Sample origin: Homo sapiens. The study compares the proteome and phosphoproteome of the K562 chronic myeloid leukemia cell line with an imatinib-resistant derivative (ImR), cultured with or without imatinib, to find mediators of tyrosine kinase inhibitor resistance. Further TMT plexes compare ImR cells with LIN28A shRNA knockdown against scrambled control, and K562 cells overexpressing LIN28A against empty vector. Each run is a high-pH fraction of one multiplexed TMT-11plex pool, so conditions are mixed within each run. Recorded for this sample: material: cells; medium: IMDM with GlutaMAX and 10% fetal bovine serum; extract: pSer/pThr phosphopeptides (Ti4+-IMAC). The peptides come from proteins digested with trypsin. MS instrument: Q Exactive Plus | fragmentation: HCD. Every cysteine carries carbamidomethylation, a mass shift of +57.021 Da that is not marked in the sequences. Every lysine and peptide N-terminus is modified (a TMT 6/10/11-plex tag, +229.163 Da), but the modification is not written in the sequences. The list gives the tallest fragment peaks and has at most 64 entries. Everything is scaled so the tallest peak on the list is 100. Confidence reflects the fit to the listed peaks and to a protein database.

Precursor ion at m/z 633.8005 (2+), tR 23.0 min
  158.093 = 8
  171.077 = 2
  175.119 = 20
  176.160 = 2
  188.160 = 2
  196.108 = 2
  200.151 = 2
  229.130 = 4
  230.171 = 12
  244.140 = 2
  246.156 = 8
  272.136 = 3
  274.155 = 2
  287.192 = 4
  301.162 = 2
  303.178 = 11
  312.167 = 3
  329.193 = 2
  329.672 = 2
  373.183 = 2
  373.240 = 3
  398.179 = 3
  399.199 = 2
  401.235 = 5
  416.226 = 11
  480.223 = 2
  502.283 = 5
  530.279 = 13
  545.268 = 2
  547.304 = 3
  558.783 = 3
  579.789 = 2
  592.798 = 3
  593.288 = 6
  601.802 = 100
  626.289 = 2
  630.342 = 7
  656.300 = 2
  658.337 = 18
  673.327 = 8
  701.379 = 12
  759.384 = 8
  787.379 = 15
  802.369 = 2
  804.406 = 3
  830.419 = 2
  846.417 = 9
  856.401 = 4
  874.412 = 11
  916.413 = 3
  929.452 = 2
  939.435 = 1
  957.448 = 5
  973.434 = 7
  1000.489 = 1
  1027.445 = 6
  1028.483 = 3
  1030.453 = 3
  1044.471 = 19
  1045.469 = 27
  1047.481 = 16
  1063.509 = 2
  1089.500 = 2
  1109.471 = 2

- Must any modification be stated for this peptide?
  The answer is yes: oxidation on M7.

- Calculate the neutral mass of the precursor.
  Neutral mass = 2 × (m/z − 1.00728) = 1265.586 Da.

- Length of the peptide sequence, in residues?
  A total of 9 residues.

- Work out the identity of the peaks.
  601.802 precursor-CH4SO^2, 175.119 y1, 658.337 b4, 787.379 b5, 530.279 b3, 230.171 tag ion, 416.226 y4-CH4SO, 874.412 b6, 846.417 a6, 759.384 a5, 246.156 y2, 158.093 y1-NH3, 673.327 y6-CH4SO, 630.342 a4, 401.235 b2, 502.283 a3, 957.448 b7-CH4SO, 229.130 y2-NH3, 856.401 b6-H2O, 287.192 b1, 916.413 y8-CH4SO, 373.240 a2, 1028.483 b8-CH4SO, 329.193 y3-CH4SO, 545.268 y5-CH4SO, 802.369 y7-CH4SO, 480.223 y4

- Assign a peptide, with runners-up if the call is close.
  GNEQESM[Oxidation]AR (firm)